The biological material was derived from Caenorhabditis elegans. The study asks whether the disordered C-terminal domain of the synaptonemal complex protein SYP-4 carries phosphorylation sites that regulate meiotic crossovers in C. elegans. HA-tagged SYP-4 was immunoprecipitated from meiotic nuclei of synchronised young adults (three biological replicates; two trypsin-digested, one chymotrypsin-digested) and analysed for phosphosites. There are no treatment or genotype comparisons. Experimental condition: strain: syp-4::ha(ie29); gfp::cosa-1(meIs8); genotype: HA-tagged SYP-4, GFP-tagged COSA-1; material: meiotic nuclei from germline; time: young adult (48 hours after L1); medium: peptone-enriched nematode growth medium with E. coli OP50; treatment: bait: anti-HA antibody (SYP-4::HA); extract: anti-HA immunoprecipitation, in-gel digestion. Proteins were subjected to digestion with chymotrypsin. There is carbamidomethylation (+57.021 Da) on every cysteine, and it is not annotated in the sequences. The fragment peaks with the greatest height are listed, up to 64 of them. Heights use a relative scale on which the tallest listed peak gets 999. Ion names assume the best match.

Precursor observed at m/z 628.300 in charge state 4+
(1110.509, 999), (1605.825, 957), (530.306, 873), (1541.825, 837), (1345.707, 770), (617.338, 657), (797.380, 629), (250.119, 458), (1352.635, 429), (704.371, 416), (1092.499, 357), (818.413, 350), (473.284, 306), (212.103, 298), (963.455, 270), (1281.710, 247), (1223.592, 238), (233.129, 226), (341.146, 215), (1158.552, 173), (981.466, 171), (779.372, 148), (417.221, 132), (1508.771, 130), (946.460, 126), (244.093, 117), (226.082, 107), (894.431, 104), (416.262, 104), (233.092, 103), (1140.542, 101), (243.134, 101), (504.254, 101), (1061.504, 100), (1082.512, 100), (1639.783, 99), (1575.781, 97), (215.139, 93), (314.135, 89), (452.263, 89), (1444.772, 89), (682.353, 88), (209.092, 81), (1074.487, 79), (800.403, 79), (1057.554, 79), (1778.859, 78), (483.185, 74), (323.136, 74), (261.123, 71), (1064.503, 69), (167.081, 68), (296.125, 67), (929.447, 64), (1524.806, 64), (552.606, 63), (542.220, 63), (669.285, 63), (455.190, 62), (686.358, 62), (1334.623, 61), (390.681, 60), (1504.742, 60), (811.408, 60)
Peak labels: y4 at 416.262, y5 at 473.284, y6 at 530.306, y7 at 617.338, y8 at 704.371, y9 at 818.413, y11 at 1061.504, y12 at 1158.552, b4 at 452.263, b6 at 682.353, b7 at 797.380, b8 at 894.431, b9 at 981.466, b10 at 1110.509, b11 at 1223.592, b12 at 1352.635, y8-H2O at 686.358, y9-H2O at 800.403, y10-H2O at 929.447, y12-H2O at 1140.542, b7-H2O at 779.372, b7-NH3(2+) at 390.681, b9-H2O at 963.455, b10-H2O at 1092.499, b12-H2O at 1334.623, a10 at 1082.512, internal-PN at 212.103, internal-EI-CO at 215.139, internal-NE-H2O at 226.082, internal-EI at 243.134, internal-NE at 244.093, internal-PSE-H2O at 296.125, internal-PSE at 314.135, internal-EPN-H2O at 323.136, internal-EPN at 341.146, internal-PNEN at 455.190, internal-HTED at 483.185, internal-PNENS at 542.220
Peptide call: KSVHTEDPSEIEPNENSSGGGARL [99%]
Chemical formula: C102H164N32O42; Theoretical neutral mass: 2509.1681 Da; Matched intensity: 62%; Cleavages seen: 15 of 23; Organism: Caenorhabditis elegans; Specificity: one end was not made by the enzyme